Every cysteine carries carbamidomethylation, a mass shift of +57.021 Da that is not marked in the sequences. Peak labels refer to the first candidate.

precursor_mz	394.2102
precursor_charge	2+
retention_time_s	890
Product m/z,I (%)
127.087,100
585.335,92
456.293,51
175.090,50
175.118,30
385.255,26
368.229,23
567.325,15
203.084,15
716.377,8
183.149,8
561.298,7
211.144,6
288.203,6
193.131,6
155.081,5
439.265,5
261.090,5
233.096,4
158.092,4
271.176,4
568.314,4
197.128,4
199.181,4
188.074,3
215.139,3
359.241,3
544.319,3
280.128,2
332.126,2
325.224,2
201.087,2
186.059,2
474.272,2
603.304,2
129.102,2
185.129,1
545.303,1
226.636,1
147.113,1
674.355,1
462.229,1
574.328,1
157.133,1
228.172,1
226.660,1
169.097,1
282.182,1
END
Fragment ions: y(1) (175.12), y(2) (288.20), y(3) (385.26), y(4) (456.29), y(5) (585.34), y(6) (716.38), b(2) (203.08), b(3) (332.13), y(1)-NH3 (158.09), y(2)-NH3 (271.18), y(3)-NH3 (368.23), y(4)-NH3 (439.27), y(5)-H2O (567.33), y(5)-NH3 (568.31), a(2) (175.09), int. AP (169.10), int. PL-CO (183.15), int. EA (201.09), int. PL (211.14), int. ME-CO (233.10), int. ME (261.09), int. APL (282.18)
Assignment: AMEAPLR
Match probability: 0.99
Other contenders: -
PTMs: none | Matched intensity: 69% | Bonds covered: 6 of 6 | From protein: Chaperonin GroEL (groEL, P0A6F7) | Protein positions: 446-452 | Organism: Escherichia coli | Order not shown by the fragments: none

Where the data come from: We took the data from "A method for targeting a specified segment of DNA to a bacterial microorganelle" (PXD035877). The sample was taken from Escherichia coli. Sample conditions: strain: JW0336 (Keio collection, lacI deletion); material: affinity-purified Pdu microcompartments; treatment: L-arabinose induction; dose: 0.4% L-arabinose; time: 1 h induction; medium: M9 minimal medium with 0.2% glucose; extract: SDS-PAGE gel band tryptic digest; method: nanoLC C18, solariX XR FT-ICR, HCD MS/MS. The digest was prepared with trypsin. The fragmentation method was HCD.